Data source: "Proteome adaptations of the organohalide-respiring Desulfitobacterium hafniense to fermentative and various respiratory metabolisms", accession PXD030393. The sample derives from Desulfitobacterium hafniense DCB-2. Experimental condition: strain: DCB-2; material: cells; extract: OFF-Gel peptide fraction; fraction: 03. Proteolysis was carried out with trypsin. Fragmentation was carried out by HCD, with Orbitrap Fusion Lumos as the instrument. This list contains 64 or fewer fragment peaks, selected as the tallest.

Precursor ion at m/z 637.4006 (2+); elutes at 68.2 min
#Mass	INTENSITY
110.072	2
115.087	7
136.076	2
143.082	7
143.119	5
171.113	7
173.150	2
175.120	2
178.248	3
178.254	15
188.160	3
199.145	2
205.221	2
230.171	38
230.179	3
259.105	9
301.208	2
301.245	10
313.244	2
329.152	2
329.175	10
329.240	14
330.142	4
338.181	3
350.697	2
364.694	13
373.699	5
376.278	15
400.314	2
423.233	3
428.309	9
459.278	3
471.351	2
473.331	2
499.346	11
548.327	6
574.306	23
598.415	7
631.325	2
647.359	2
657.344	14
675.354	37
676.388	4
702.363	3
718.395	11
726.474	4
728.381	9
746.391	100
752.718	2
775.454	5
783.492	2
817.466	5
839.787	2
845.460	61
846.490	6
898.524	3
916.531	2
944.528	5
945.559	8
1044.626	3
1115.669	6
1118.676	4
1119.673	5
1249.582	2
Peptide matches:
#1 [TMT6plex]-VVAVQGDK[TMT6plex], probability 0.99
Modified residues: a TMT 6/10/11-plex tag on the N-terminus and a TMT 6/10/11-plex tag on K8; Precursor error: +4.6 ppm; Matched intensity: 26%; Precursor neutral mass: 1272.787 Da
Peaks accounted for: 376.278 (y1), 548.327 (y3), 676.388 (y4), 775.454 (y5), 846.490 (y6), 945.559 (y7), 329.240 (b1), 428.309 (b2), 499.346 (b3), 598.415 (b4), 726.474 (b5), 783.492 (b6), 898.524 (b7), 301.245 (a1), 400.314 (a2), 471.351 (a3), 230.171 (tag ion)